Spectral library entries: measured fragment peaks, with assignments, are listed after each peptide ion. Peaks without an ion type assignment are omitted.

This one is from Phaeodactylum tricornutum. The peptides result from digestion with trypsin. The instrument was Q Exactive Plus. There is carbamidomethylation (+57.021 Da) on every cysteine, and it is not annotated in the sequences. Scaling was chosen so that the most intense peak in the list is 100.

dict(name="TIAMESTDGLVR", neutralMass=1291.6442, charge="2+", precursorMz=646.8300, peak_mz=[102.0547,158.0914,175.1182,187.1433,215.1380,286.1743,444.2911,747.3956,876.4380,1007.4778,1078.5150], I=[7,7,61,100,38,18,25,22,22,16,41], ion=["imm E","y1-17","y1","a2","b2","b3","y4","y7","y8","y9","y10"])
Confidence: very strong, 99%

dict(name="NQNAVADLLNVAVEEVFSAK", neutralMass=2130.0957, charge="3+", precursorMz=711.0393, peak_mz=[147.1121,171.1127,186.1227,187.0693,201.1225,214.1174,218.1483,226.0814,227.1752,228.1330,229.1174,243.1074,259.0919,285.1561,300.1557,305.1794,358.1616,428.1881,434.2412,452.2512,527.2612,551.3165,680.3597,713.3136,809.3895,826.4043,908.4678,939.4867,979.5076,1053.5343,1078.5774,1192.6221], I=[24,11,13,7,13,10,9,14,7,25,27,42,7,13,7,47,14,37,6,46,26,14,27,47,84,43,68,15,100,10,23,14], ion=["y1","internal AV","internal NV-28","internal AD","y2-17","internal NV","y2","b2-17","internal LL","internal LN","internal DL","b2","internal EE","internal NAV","internal ADL","y3","internal VEE","b4","y4-18","y4","b5","y5","y6","b7","y7","b8","y8","b9","y9","b10","y10","y11"])
Confidence: very strong, 99%